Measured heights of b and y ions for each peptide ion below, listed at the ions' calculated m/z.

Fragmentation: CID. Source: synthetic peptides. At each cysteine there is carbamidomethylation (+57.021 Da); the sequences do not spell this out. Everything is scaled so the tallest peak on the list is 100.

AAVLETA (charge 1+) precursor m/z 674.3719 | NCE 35
242.15 <4%> [b3]
320.15 <2%> [y3]
355.23 <13%> [b4]
433.23 <11%> [y4]
484.28 <68%> [b5]
532.30 <10%> [y5]
585.32 <100%> [b6]
603.33 <3%> [y6]

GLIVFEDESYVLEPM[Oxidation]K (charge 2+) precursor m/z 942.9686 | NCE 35
284.20 <4%> [b3]
294.15 <3%> [y2]
383.27 <5%> [b4]
391.20 <99%> [y3]
520.24 <89%> [y4]
530.33 <5%> [b5]
633.33 <39%> [y5]
659.38 <7%> [b6]
732.40 <27%> [y6]
751.84 <2%> [y12^2]
774.40 <5%> [b7]
801.37 <7%> [y13^2]
857.92 <2%> [y14^2]
895.46 <23%> [y7]
903.45 <13%> [b8]
982.49 <20%> [y8]
990.48 <15%> [b9]
1111.53 <10%> [y9]
1153.54 <16%> [b10]
1226.56 <18%> [y10]
1252.61 <44%> [b11]
1355.60 <17%> [y11]
1365.69 <98%> [b12]
1494.74 <100%> [b13]
1502.67 <21%> [y12]
1601.74 <5%> [y13]
1738.82 <3%> [b15]

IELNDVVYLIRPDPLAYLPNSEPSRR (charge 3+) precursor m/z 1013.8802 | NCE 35
471.74 <4%> [y8^2]
515.30 <6%> [y4]
528.28 <2%> [y9^2]
609.81 <2%> [y10^2]
645.33 <2%> [y11^2]
750.40 <100%> [y13^2]
819.45 <38%> [b14^2]
856.44 <6%> [y15^2]
942.48 <10%> [y8]
991.03 <1%> [y17^2]
993.04 <2%> [b17^2]
1047.58 <2%> [y18^2]
1055.56 <1%> [y9]
1129.11 <6%> [y19^2]
1178.64 <6%> [y20^2]
1218.62 <1%> [y10]
1228.18 <1%> [y21^2]
1285.69 <4%> [y22^2]
1328.76 <4%> [b11]
1342.71 <4%> [y23^2]
1399.25 <5%> [y24^2]
1433.26 <5%> [b25^2]
1499.80 <6%> [y13]
1540.84 <51%> [b13]

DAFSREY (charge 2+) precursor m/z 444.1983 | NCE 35
182.08 <16%> [y1]
187.07 <32%> [b2]
277.63 <1%> [y4^2]
289.14 <17%> [b5^2]
311.12 <3%> [y2]
334.14 <28%> [b3]
351.17 <63%> [y5^2]
353.66 <3%> [b6^2]
386.68 <2%> [y6^2]
421.17 <11%> [b4]
467.22 <10%> [y3]
554.26 <84%> [y4]
577.27 <7%> [b5]
701.33 <100%> [y5]
706.32 <27%> [b6]

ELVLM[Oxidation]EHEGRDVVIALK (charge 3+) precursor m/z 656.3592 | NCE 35
243.13 <7%> [b2]
260.20 <2%> [y2]
331.23 <2%> [y3]
342.20 <4%> [b3]
444.32 <2%> [y4]
455.29 <2%> [b4]
485.81 <29%> [y9^2]
527.75 <4%> [b9^2]
543.39 <45%> [y5]
550.33 <20%> [y10^2]
602.32 <5%> [b5]
605.80 <7%> [b10^2]
618.86 <21%> [y11^2]
642.45 <11%> [y6]
683.38 <29%> [y12^2]
712.85 <4%> [b12^2]
731.36 <4%> [b6]
757.48 <70%> [y7]
762.38 <5%> [b13^2]
813.44 <100%> [y14^2]
818.92 <5%> [b14^2]
854.44 <16%> [b15^2]
862.97 <71%> [y15^2]
868.42 <4%> [b7]
910.98 <7%> [b16^2]
919.51 <5%> [y16^2]
997.47 <4%> [b8]

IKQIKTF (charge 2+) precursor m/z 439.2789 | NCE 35
166.09 <16%> [y1]
242.19 <44%> [b2]
267.13 <22%> [y2]
318.69 <2%> [y5^2]
356.74 <24%> [b6^2]
370.24 <27%> [b3]
382.74 <58%> [y6^2]
395.23 <20%> [y3]
483.33 <13%> [b4]
508.31 <22%> [y4]
611.42 <27%> [b5]
636.37 <100%> [y5]
712.47 <11%> [b6]
764.47 <9%> [y6]

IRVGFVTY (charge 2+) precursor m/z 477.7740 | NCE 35
182.08 <51%> [y1]
270.19 <15%> [b2]
283.13 <66%> [y2]
369.26 <2%> [b3]
382.20 <10%> [y3]
387.24 <28%> [b7^2]
421.23 <5%> [y7^2]
426.28 <4%> [b4]
529.27 <2%> [y4]
573.35 <17%> [b5]
672.42 <83%> [b6]
685.36 <21%> [y6]
773.47 <100%> [b7]
841.46 <9%> [y7]

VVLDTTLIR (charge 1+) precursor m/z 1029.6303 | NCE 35
401.29 <2%> [y3]
427.26 <2%> [b4]
502.33 <3%> [y4]
603.38 <100%> [y5]
629.35 <3%> [b6]
718.41 <5%> [y6]
742.43 <5%> [b7]
831.49 <1%> [y7]
855.52 <2%> [b8]
930.56 <1%> [y8]

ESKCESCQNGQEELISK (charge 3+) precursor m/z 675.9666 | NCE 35
234.14 <61%> [y2]
347.23 <36%> [y3]
359.70 <3%> [y6^2]
423.73 <21%> [y7^2]
441.16 <12%> [b7^2]
452.24 <9%> [y8^2]
460.31 <30%> [y4]
505.21 <12%> [b4]
509.26 <18%> [y9^2]
562.21 <21%> [b9^2]
573.29 <39%> [y10^2]
589.36 <45%> [y5]
590.72 <27%> [b10^2]
634.25 <24%> [b5]
653.31 <58%> [y11^2]
654.75 <36%> [b11^2]
696.82 <21%> [y12^2]
718.40 <94%> [y6]
719.27 <48%> [b12^2]
721.28 <9%> [b6]
761.35 <9%> [y13^2]
783.79 <6%> [b13^2]
840.34 <24%> [b14^2]
841.36 <27%> [y14^2]
846.46 <39%> [y7]
881.31 <9%> [b7]
896.88 <58%> [b15^2]
903.48 <100%> [y8]
905.41 <30%> [y15^2]
940.39 <12%> [b16^2]
948.92 <3%> [y16^2]
1009.37 <6%> [b8]
1017.52 <52%> [y9]
1123.41 <3%> [b9]
1145.58 <9%> [y10]

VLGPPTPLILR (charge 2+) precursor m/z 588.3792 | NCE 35
213.16 <8%> [b2]
270.18 <2%> [b3]
288.20 <5%> [y2]
401.29 <2%> [y3]
405.27 <2%> [y7^2]
453.79 <84%> [y8^2]
464.29 <1%> [b5]
482.30 <100%> [y9^2]
538.84 <10%> [y10^2]
565.33 <4%> [b6]
611.42 <10%> [y5]
712.47 <2%> [y6]
809.52 <25%> [y7]
888.56 <5%> [b9]
906.58 <7%> [y8]
963.60 <52%> [y9]
1001.64 <3%> [b10]

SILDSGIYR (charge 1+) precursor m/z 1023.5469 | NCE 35
508.29 <2%> [y4]
573.29 <2%> [b6]
595.32 <100%> [y5]
686.37 <2%> [b7]
710.35 <3%> [y6]
823.43 <1%> [y7]